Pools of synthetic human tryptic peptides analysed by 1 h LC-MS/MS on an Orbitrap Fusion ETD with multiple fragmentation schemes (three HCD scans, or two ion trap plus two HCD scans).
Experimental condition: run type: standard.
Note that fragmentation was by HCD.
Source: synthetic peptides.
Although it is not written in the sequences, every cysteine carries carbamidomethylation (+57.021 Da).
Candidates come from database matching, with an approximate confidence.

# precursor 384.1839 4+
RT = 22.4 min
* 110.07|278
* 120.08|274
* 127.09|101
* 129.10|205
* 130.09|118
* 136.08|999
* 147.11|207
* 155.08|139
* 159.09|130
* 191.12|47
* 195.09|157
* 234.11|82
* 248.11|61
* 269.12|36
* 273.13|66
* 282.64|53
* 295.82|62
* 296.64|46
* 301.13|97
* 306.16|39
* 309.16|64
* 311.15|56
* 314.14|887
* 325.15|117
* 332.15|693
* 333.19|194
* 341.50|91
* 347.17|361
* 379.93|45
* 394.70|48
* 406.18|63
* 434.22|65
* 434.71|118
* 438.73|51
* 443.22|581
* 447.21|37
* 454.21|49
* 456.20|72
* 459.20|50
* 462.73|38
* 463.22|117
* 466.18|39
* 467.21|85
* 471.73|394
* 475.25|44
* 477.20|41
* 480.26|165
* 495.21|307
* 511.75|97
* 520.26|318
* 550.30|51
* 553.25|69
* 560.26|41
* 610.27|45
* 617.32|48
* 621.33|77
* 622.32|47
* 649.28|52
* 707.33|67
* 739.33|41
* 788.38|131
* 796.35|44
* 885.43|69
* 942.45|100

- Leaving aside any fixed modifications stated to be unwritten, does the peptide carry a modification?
  Modifications to report: none.

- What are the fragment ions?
  147.11 y1 | 333.19 y2 | 480.26 y3 | 617.32 y4 | 309.16 y4²⁺ | 788.38 y6 | 394.70 y6²⁺ | 885.43 y7 | 443.22 y7²⁺ | 295.82 y7³⁺ | 942.45 y8 | 471.73 y8²⁺ | 520.26 y9²⁺ | 347.17 y9³⁺ | 195.09 b2 | 332.15 b3 | 495.21 b4 | 248.11 b4²⁺ | 296.64 b5²⁺ | 649.28 b6 | 325.15 b6²⁺ | 459.20 b9²⁺ | 129.10 y1-H2O | 130.09 y1-NH3 | 434.71 y7-NH3²⁺ | 463.22 y8-NH3²⁺ | 511.75 y9-NH3²⁺ | 314.14 b3-H2O | 477.20 b4-H2O | 467.21 a4 | 379.93 p-NH3⁴⁺ | 127.09 int PG-CO | 155.08 int PG | 269.12 int PGN | 273.13 int HY-CO | 301.13 int HY | 456.20 int GNHF | 553.25 int PGNHF | 560.26 int PGPGNH | 739.33 int PGNHFW | 110.07 imm H | 120.08 imm F | 136.08 imm Y | 159.09 imm W

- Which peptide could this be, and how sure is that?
  GHHYPGPGNHFWK, confident